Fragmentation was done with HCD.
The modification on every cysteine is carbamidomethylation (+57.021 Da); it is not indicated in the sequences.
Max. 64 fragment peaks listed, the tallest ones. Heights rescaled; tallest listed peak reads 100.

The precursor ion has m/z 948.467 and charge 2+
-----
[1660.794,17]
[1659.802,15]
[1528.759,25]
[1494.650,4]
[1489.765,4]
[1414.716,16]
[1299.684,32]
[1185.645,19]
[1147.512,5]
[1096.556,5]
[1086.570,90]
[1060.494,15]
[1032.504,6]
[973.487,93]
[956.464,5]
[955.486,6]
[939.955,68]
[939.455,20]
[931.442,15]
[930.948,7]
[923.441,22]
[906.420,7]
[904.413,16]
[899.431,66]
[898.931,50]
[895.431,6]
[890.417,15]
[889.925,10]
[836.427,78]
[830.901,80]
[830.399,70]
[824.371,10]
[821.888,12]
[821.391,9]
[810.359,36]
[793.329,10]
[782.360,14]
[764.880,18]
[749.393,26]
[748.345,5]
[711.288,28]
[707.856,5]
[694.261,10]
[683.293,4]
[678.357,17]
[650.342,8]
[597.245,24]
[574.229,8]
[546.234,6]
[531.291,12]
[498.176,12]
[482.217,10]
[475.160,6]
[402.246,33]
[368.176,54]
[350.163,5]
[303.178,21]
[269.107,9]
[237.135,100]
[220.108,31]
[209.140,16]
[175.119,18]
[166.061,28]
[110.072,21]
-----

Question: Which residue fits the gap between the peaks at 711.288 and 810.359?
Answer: The residue matching the gap of 99.071 is valine (V), residue mass 99.068.

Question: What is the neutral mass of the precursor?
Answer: 1894.919 Da, obtained as 2 × (m/z − 1.00728).

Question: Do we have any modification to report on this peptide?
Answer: No, there is none to report.

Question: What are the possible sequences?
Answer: VHMNDNVLHSAFEVGAR (0.99)

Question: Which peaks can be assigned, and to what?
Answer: b2 = 237.135, y9 = 973.487, y10 = 1086.570, y15++ isotope = 830.901, y8 = 836.427, y15++ = 830.399, parent-NH3++ = 939.955, y16++ isotope = 899.431, b3 = 368.176, y16++ = 898.931, b7 = 810.359, y4 = 402.246, y12 = 1299.684, b6 = 711.288, y7 = 749.393, y14 = 1528.759, b5 = 597.245, b8 = 923.441, imm(H) = 110.072, y3 = 303.178, parent-H2O++ = 939.455, y11 = 1185.645, y14++ = 764.880, y1 = 175.119, y15 isotope = 1660.794, y6 = 678.357, y13 = 1414.716, a2 = 209.140, y16-NH3++ = 890.417, y15 = 1659.802, b9 = 1060.494, a7 = 782.360, y15-NH3++ = 821.888, y5 = 531.291, int HMND = 498.176, b6-NH3 = 694.261, b7-NH3 = 793.329, y16-H2O++ = 889.925, b4 = 482.217, y15-H2O++ = 821.391, int HM = 269.107, y12++ = 650.342, b8-NH3 = 906.420, a9 = 1032.504, int MNDN = 475.160, y9-H2O = 955.486, b3-H2O = 350.163, y9-NH3 = 956.464, y13++ = 707.856, a6 = 683.293

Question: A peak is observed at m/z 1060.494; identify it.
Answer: m/z 1060.494 is assigned as b9, that is, the first 9 residues (VHMNDNVLH), charge 1+.

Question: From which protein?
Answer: GDP-L-fucose synthase (GFUS, Q13630), residues 91 to 107.